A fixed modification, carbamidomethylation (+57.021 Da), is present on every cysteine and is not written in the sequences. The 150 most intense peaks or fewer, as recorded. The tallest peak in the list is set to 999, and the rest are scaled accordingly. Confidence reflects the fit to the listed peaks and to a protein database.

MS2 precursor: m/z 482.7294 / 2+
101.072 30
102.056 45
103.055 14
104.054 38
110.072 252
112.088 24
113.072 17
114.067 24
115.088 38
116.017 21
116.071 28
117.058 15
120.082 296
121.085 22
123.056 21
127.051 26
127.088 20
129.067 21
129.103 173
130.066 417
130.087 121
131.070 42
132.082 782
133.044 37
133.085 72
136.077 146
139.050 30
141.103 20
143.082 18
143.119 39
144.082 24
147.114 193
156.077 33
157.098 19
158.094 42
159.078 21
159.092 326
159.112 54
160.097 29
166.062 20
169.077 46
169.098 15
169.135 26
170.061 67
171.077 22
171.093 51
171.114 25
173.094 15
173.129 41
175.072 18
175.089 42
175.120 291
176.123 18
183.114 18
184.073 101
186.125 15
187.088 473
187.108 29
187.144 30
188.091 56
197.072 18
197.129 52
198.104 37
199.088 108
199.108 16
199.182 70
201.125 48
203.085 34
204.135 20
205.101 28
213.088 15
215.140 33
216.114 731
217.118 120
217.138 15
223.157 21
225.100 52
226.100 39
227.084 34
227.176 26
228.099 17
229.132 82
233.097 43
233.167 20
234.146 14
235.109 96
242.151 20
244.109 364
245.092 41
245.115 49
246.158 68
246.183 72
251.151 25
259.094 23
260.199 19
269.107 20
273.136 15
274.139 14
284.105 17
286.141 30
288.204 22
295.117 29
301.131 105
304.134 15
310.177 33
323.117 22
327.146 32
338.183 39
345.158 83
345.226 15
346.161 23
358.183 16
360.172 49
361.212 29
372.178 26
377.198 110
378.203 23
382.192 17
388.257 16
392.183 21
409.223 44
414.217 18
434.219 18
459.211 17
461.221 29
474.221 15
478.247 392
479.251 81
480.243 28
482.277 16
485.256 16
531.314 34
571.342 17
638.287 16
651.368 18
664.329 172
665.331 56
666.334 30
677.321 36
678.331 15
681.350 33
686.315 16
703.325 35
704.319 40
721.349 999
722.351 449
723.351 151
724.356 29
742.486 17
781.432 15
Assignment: GWGWTMAR
How sure: almost certain
PTMs: none
Elemental formula: C44H61N13O10S
Calculated mass: 963.4385 Da
Share of listed intensity explained: 47%
Backbone bonds with an ion: 6 of 7
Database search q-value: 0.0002
Order not fixed by the main ion series: G1-W2
Identified fragments: 721.35 [y(6)] | 216.11 [a(2)] | 722.35 [y(6) isotope] | 478.25 [y(4)] | 244.11 [b(2)] | 159.09 [imm W] | 175.12 [y(1)] | 664.33 [y(5)] | 723.35 [y(6) 2nd isotope] | 217.12 [a(2) isotope] | 377.20 [y(3)] | 301.13 [b(3)] | 345.16 [int GWT] | 229.13 [y(2)-NH3] | 479.25 [y(4) isotope] | 246.16 [y(2)] | 665.33 [y(5) isotope] | 360.17 [y(3)-NH3] | 245.12 [b(2) isotope] | 233.10 [int TM] | 158.09 [y(1)-NH3] | 704.32 [y(6)-NH3] | 226.10 [b(2)-H2O] | 104.05 [imm M] | 203.09 [int MA] | 327.15 [int GWT-H2O] | 666.33 [y(5) 2nd isotope] | 724.36 [y(6) 3rd isotope] | 461.22 [y(4)-NH3] | 160.10 [imm W isotope] | 205.10 [int TM-CO] | 112.09 [imm R-NH3] | 378.20 [y(3) isotope] | 346.16 [int GWT isotope] | 176.12 [y(1) isotope] | 304.13 [int TMA] | 474.22 [prec-NH3(2+)] | 273.14 [a(3)]

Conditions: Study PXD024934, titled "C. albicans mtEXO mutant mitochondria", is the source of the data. The sample was taken from Candida albicans. The sample: material: isolated mitochondria; extract: FASP trypsin digest. For digestion, trypsin was used. MS2 spectra: HCD, acquired on LTQ Orbitrap Elite.